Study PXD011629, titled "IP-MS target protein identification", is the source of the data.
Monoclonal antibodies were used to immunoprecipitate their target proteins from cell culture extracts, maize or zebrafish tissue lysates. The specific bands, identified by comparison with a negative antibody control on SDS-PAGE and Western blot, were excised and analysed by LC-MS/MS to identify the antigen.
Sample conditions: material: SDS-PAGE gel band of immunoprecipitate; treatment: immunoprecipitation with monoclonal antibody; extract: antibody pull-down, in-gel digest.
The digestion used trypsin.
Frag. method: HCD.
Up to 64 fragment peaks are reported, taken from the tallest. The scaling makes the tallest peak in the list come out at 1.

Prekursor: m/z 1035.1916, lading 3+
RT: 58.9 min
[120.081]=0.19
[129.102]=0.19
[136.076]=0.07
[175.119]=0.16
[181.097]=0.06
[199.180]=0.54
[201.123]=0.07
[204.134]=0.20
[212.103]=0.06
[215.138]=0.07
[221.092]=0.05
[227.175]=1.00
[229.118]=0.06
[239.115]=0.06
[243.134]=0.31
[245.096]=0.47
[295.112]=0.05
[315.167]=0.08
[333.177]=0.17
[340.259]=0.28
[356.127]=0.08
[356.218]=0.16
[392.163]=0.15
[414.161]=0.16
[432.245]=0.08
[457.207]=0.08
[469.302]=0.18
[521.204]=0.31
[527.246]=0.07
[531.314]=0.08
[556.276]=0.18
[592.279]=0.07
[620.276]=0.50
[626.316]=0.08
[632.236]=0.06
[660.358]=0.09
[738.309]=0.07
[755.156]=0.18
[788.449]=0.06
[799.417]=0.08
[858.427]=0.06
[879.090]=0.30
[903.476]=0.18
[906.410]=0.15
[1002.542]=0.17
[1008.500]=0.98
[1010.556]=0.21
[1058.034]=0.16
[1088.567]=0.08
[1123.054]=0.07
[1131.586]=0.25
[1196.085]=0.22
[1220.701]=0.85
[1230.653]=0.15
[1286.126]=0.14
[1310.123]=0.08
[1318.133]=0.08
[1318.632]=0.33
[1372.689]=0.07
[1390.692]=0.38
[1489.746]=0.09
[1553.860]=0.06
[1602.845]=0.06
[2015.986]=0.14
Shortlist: {"LLLEPM(ox)FEVPNSDIVC(cam)VEVDKEVVEGK": 0.99}
PTMs: oxidation on M6 and carbamidomethylation on C16 | Share of listed intensity explained: 73% | From protein: ATP-dependent clpX-like chaperone, mitochondrial (CLPX, O76031) | Position in protein: 571-597 | Observed mass: 3102.553 Da
Labelled peaks: 204.134 (y2), 333.177 (y3), 432.245 (y4), 531.314 (y5), 660.358 (y6), 788.449 (y7), 903.476 (y8), 1002.542 (y9), 1131.586 (y10), 1230.653 (y11), 1390.692 (y12), 1489.746 (y13), 1602.845 (y14), 2015.986 (y18), 1008.500 (y18++), 1058.034 (y19++), 1196.085 (y21++), 1318.133 (y23++), 227.175 (b2), 340.259 (b3), 469.302 (b4), 1088.567 (b9), 129.102 (y1-H2O), 315.167 (y3-H2O), 1372.689 (y12-H2O), 1286.126 (y23-CH4SO++), 199.180 (a2), 201.123 (internal EV-CO), 212.103 (internal PN), 215.138 (internal LE-CO), 229.118 (internal EV), 243.134 (internal LE), 245.096 (internal PM(ox)), 295.112 (internal M(ox)F), 356.218 (internal LLE), 392.163 (internal PM(ox)F), 414.161 (internal PNSD), 521.204 (internal EPM(ox)F), 527.246 (internal PNSDI), 620.276 (internal PM(ox)FEV), 626.316 (internal PNSDIV), 120.081 (F immonium)